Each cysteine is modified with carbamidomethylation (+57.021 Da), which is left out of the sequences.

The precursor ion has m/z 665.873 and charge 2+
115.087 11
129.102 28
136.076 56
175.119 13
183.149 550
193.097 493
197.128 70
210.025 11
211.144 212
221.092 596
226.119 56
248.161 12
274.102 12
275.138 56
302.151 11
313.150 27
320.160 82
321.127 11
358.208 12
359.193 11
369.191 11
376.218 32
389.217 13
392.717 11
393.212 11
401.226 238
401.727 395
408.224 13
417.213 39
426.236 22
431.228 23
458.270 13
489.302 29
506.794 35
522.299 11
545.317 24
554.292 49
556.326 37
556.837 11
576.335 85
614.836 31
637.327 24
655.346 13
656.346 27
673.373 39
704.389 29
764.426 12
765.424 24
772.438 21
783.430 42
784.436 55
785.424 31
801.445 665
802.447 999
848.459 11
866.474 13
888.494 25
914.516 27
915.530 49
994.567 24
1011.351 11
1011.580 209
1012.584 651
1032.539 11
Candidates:
* GYVPIPQSLQTK (prob. 99%)
Mods: none | Calculated monoisotopic mass: 1329.7293 Da | Matched intensity: 57% | Bond coverage: 9 of 11 | Protein match: Phosphate-binding protein (RAM_46195, A0A9R0P7J7) | Protein's organism: Amycolatopsis mediterranei | Order taken from the database: G1-Y2, T11-K12
Fragment annotation: 129.102 is y1-H2O+, 136.076 is imm. Y, 183.149 is internal PI-CO, 193.097 is a2+, 197.128 is internal VP, 211.144 is internal PI, 221.092 is b2+, 226.119 is internal PQ, 248.161 is y2+, 302.151 is b3-H2O+, 313.150 is internal PQS, 320.160 is b3+, 358.208 is y3-H2O+, 359.193 is y3-NH3+, 376.218 is y3+, 389.217 is a4+, 392.717 is y7-NH3++, 401.226 is y7++, 417.213 is b4+, 426.236 is internal IPQS, 489.302 is y4+, 554.292 is internal PQSLQ, 576.335 is y5+, 704.389 is y6+, 783.430 is y7-H2O+, 801.445 is y7+, 1011.580 is y9+

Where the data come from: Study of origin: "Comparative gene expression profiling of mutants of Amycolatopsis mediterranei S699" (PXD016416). In terms of species, the sample is from Amycolatopsis mediterranei S699. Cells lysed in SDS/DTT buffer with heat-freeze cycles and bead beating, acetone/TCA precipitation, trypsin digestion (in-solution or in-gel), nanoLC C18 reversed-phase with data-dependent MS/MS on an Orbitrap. Conditions of this sample: material: cells. The peptides come from proteins digested with trypsin. Tandem mass spectra were obtained on Q Exactive.